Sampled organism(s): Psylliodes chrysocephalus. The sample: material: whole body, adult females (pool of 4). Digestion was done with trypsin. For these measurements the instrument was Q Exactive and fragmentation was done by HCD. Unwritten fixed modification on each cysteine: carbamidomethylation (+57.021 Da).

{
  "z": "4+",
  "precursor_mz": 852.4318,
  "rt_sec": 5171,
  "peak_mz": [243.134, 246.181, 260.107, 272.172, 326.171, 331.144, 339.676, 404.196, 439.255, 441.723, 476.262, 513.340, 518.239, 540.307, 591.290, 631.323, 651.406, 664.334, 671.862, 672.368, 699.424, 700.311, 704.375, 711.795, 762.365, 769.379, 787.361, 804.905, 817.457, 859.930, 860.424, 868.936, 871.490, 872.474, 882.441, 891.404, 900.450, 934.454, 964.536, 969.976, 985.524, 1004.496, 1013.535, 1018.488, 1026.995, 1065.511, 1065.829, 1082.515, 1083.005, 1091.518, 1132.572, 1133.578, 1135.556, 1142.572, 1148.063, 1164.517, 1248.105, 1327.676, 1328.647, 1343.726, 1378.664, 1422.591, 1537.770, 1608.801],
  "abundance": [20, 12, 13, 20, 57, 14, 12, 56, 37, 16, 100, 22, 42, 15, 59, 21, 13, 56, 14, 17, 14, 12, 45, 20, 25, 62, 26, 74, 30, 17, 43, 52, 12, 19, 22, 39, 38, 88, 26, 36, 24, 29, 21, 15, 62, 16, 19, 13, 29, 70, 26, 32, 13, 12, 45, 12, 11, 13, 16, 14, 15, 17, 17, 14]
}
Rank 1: IVPVEITCSLLENAMQASENDKFLIDGFPR, 99%
Mods: only the fixed ones | Matched intensity: 60% | Bond coverage: 17 of 29 | Source protein: UMP-CMP kinase (PSYICH_LOCUS1591, A0A9P0CG13) | Position in protein: 82-111 | Taxon: Psylliodes chrysocephalus | Precursor neutral mass: 3405.698 Da | Residues the ladder does not order: I1-V2, P3-I6, T7-C8, S9-L10, S18-K22, G27-F28, P29-R30
Assigned peaks:
y4	476.262
y16++	934.454
y14++	804.905
y19++	1091.518
y13++	769.379
y18++	1026.995
y5	591.290
PVE internal	326.171
y15++	868.936
y6	704.375
y20++	1148.063
y15-NH3++	860.424
PVEI internal	439.255
y17++	969.976
y7	817.457
y19-NH3++	1083.005
y8	964.536
EI internal	243.134
y2	272.172
y15-H2O++	859.930
y13	1537.770
y28+++	1065.511
y24++	1378.664
PVEIT internal	540.307
y18-NH3++	1018.488
y14	1608.801
AMQ internal	331.144
MQ internal	260.107
b6	651.406
y19-H2O++	1082.515
y22++	1248.105